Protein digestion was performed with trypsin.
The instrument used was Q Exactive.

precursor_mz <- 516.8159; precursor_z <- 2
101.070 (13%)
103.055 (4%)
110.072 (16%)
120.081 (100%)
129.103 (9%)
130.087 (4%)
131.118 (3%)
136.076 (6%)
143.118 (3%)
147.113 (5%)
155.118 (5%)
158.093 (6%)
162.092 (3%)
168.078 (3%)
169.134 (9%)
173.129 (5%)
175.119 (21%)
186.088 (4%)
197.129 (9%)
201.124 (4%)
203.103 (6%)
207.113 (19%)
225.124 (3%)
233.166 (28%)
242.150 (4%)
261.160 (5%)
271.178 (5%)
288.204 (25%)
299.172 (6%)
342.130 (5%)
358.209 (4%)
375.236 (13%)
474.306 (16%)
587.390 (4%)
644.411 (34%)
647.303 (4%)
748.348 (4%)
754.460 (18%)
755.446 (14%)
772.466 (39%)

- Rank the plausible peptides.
  FLQGIVSLR (prob. 99%)

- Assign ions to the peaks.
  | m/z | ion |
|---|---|
| 120.081 | imm. F |
| 772.466 | y7+ |
| 644.411 | y6+ |
| 233.166 | a2+ |
| 288.204 | y2+ |
| 175.119 | y1+ |
| 754.460 | y7-H2O+ |
| 474.306 | y4+ |
| 755.446 | y7-NH3+ |
| 375.236 | y3+ |
| 101.070 | imm. Q |
| 299.172 | int LQG |
| 158.093 | y1-NH3+ |
| 173.129 | int SL-CO |
| 261.160 | b2+ |
| 271.178 | y2-NH3+ |
| 201.124 | int SL |
| 587.390 | y5+ |
| 358.209 | y3-NH3+ |
| 242.150 | int LQ |
| 186.088 | int QG |

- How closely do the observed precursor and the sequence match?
  From the calculated m/z, 516.8137, an error of +4.3 ppm follows.